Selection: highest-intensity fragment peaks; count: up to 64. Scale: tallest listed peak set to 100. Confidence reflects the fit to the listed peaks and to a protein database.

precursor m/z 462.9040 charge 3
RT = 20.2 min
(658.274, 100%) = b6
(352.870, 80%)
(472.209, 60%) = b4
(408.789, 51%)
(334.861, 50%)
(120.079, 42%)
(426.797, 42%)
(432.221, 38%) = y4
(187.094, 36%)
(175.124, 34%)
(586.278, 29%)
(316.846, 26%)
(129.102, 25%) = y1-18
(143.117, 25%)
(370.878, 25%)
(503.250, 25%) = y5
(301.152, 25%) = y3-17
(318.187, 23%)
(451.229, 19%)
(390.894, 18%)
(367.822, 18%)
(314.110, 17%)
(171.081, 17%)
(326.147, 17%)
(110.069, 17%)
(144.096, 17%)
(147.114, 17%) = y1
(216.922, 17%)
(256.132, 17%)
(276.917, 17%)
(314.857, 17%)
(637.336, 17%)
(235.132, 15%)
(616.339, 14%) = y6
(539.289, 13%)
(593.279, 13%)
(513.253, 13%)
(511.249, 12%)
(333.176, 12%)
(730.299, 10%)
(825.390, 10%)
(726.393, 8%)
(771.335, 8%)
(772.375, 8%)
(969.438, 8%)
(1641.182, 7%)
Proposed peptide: GEERADLLANNGK (99%)
Mods: none | Molecular formula: C56H95N19O22 | Calculated mass: 1385.6899 Da | Intensity explained: 27% | Bond coverage: 6 of 12 | Source protein: Malate dehydrogenase (mdh, Q8NN33) | Neutral mass: 1385.690 Da | Order not shown by the fragments: G1-R4, A5-D6, N10-G12

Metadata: Organism of origin: Corynebacterium glutamicum ATCC 13032. Sample details: strain: ATCC 13032; genotype: wild type; material: cells; medium: glucose minimal medium; time: late exponential phase; treatment: regular iron; dose: 36 µM iron. Cleaved with trypsin. Spectrometer: TripleTOF 6600.